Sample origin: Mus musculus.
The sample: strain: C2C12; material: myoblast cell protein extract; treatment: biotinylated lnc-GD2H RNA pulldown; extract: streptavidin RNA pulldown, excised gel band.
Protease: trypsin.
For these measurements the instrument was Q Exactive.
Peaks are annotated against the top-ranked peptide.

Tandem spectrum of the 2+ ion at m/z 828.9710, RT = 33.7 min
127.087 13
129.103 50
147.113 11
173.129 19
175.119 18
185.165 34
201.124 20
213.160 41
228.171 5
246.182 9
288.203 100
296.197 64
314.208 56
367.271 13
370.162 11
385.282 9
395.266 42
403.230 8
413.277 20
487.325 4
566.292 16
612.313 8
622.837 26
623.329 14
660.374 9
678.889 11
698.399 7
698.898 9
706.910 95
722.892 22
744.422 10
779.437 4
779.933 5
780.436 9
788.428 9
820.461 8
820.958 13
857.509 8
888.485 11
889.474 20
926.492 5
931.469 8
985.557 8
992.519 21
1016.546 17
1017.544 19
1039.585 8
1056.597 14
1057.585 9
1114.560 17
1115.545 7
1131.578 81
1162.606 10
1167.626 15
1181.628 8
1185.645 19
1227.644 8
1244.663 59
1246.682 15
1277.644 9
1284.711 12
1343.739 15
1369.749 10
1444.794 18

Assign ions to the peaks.
y1 at 175.119, y2 at 288.203, y3 at 403.230, y5 at 660.374, y6 at 788.428, y7 at 889.474, y8 at 1017.544, y9 at 1131.578, y9^2 at 566.292, y10 at 1244.663, y10^2 at 622.837, y11 at 1343.739, y12 at 1444.794, y12^2 at 722.892, y13^2 at 779.437, b2 at 213.160, b3 at 314.208, b4 at 413.277, b12 at 1369.749, y9-NH3 at 1114.560, y10-NH3 at 1227.644, b3-H2O at 296.197, b4-H2O at 395.266, a2 at 185.165, a4 at 385.282, precursor-NH3^2 at 820.461, internal-TV-CO at 173.129, internal-TV at 201.124, y13^2 iso1 at 779.933, precursor-NH3^2 iso1 at 820.958

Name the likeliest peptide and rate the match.
VLTVINQTQKEN[Deamidated]LR (99%)

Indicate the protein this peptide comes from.
Large ribosomal subunit protein uL29 (Rpl35, Q6ZWV7), residues 57 to 70.

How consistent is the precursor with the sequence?
The calculated m/z equals 828.9676; accordingly, the error equals +4.1 ppm.